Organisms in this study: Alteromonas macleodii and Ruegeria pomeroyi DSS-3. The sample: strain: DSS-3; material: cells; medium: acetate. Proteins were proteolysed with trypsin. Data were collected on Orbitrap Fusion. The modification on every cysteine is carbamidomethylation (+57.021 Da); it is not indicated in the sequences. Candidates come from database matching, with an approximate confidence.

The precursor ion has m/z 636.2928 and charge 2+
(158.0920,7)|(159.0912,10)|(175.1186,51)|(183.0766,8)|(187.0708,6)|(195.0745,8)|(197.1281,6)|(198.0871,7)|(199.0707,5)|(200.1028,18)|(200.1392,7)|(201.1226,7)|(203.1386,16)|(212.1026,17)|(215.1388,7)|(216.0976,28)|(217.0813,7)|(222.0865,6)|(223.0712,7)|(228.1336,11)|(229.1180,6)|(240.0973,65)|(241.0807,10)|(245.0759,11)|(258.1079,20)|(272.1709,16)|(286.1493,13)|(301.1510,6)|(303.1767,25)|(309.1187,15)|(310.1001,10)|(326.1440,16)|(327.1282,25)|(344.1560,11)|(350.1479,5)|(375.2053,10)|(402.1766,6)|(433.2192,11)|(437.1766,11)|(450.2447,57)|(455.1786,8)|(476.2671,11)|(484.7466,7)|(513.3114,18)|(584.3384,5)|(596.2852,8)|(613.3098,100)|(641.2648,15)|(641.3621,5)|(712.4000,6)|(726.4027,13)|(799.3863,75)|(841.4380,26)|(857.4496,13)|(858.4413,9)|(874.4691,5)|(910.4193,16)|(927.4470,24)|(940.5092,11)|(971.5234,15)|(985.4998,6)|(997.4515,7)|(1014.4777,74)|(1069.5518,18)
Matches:
* EQSQWYFQR: 99%
Formula: C58H78N16O17
Monoisotopic mass: 1270.5731 Da
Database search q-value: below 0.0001
Neutral mass: 1270.571 Da
Residues whose order the peaks leave open: E1-Q2
Peak labels:
(158.0920,7) (y1-NH3)|(159.0912,10) (imm(W))|(175.1186,51) (y1)|(183.0766,8) (?)|(187.0708,6) (?)|(195.0745,8) (?)|(197.1281,6) (?)|(198.0871,7) (internal-QS-H2O)|(199.0707,5) (?)|(200.1028,18) (?)|(200.1392,7) (?)|(201.1226,7) (?)|(203.1386,16) (?)|(212.1026,17) (?)|(215.1388,7) (?)|(216.0976,28) (internal-QS)|(217.0813,7) (?)|(222.0865,6) (?)|(223.0712,7) (?)|(228.1336,11) (?)|(229.1180,6) (?)|(240.0973,65) (b2-H2O)|(241.0807,10) (b2-NH3)|(245.0759,11) (?)|(258.1079,20) (b2)|(272.1709,16) (?)|(286.1493,13) (y2-NH3)|(301.1510,6) (?)|(303.1767,25) (y2)|(309.1187,15) (?)|(310.1001,10) (?)|(326.1440,16) (internal-QSQ-H2O)|(327.1282,25) (b3-H2O)|(344.1560,11) (internal-QSQ)|(350.1479,5) (internal-WY)|(375.2053,10) (?)|(402.1766,6) (internal-SQW)|(433.2192,11) (y3-NH3)|(437.1766,11) (?)|(450.2447,57) (y3)|(455.1786,8) (?)|(476.2671,11) (?)|(484.7466,7) (?)|(513.3114,18) (?)|(584.3384,5) (?)|(596.2852,8) (y4-NH3)|(613.3098,100) (y4)|(641.2648,15) (b5-H2O)|(641.3621,5) (?)|(712.4000,6) (?)|(726.4027,13) (?)|(799.3863,75) (y5)|(841.4380,26) (?)|(857.4496,13) (?)|(858.4413,9) (?)|(874.4691,5) (?)|(910.4193,16) (y6-NH3)|(927.4470,24) (y6)|(940.5092,11) (?)|(971.5234,15) (?)|(985.4998,6) (?)|(997.4515,7) (y7-NH3)|(1014.4777,74) (y7)|(1069.5518,18) (?)
Probably co-isolated: AKLEAAGAEVELA, charge 2, m/z 636.35; its peaks: 200.1392 (b2), 203.1386 (y2), 584.3384 (b6), 641.3621 (b7), 712.4000 (b8), 841.4380 (b9), 940.5092 (b10), 1069.5518 (b11)